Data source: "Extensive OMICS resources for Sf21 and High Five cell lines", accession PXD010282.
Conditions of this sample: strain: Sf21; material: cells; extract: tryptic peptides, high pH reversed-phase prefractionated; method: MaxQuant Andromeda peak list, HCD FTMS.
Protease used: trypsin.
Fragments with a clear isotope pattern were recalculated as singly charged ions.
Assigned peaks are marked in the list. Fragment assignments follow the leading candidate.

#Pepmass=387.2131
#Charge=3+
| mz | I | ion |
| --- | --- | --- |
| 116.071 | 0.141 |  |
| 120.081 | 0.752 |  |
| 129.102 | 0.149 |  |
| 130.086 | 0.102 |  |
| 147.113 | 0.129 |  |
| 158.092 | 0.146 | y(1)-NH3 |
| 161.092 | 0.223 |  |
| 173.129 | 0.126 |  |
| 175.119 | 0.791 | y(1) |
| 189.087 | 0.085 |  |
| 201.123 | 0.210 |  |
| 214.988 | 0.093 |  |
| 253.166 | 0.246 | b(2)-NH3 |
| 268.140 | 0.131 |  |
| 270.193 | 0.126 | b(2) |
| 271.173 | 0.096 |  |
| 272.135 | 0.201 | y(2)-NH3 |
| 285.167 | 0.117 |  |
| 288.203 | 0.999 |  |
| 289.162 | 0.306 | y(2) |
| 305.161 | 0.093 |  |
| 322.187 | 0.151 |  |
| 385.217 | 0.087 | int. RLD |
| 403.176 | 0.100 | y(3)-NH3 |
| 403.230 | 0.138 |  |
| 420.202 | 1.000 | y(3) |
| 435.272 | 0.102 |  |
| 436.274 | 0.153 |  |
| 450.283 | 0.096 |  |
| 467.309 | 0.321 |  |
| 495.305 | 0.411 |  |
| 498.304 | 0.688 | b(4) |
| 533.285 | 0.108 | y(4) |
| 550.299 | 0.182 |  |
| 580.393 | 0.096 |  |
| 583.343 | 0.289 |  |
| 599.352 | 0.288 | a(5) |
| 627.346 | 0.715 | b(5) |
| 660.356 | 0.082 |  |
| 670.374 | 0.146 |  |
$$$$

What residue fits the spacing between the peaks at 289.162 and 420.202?
The two peaks differ by 131.040; this matches methionine (M), residue mass 131.040.

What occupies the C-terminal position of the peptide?
Arginine (R)

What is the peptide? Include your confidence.
* LRLDEIMNR (99%)

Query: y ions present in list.
y1, y2, y3 and y4.

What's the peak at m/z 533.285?
m/z: 533.285 | Ion: y(4) | Description: the last 4 residues (IMNR), charge 1+

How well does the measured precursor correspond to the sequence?
The calculated m/z equals 387.2133; accordingly, the error equals -0.4 ppm.